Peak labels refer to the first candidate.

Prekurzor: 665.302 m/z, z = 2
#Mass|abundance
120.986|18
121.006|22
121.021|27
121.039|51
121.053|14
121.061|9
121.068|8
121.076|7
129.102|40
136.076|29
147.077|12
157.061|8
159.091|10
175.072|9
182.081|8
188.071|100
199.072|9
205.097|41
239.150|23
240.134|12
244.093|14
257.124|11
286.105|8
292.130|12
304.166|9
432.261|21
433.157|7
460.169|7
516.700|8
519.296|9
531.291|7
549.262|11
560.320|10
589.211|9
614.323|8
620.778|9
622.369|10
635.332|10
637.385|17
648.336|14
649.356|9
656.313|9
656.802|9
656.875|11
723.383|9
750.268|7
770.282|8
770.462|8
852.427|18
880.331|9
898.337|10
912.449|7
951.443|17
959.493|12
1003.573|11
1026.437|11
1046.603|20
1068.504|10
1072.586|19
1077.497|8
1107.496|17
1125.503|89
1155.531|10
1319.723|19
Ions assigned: 205.097 y1 +W | 304.166 y2 +V | 432.261 y3 +K | 560.320 y4 +Q | 723.383 y5 +Y | 852.427 y6 +E | 1068.504 y8 +SE | 1155.531 y9 +S | 175.072 b2 +SS | 770.282 b7 | 898.337 b8 +Q | 1026.437 b9 +K | 1125.503 b10 +V | 157.061 b2-H2O | 244.093 b3-H2O | 460.169 b5-H2O | 589.211 b6-H2O | 880.331 b8-H2O | 1107.496 b10-H2O | 147.077 a2 | 433.157 int SSEE | 519.296 int YQKV | 136.076 immonium Y | 159.091 immonium W
Proposed sequence: SSSSEEYQKVW - 99%
Mods: none | Formula: C58H84N14O22 | Intensity explained: 38% | Measured neutral mass: 1328.589 Da | Residues the ladder does not order: S4-E5

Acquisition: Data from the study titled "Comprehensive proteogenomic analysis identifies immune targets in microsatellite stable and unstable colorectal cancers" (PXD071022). Sample from Homo sapiens. Conditions of this sample: material: primary tumor tissue (colon); clinical group: colorectal adenocarcinoma; extract: HLA class I peptides (W6/32 immunoprecipitation). Keep in mind that nobody digested this sample with a protease before measuring it. Mass spectrometer used: Orbitrap Ascend.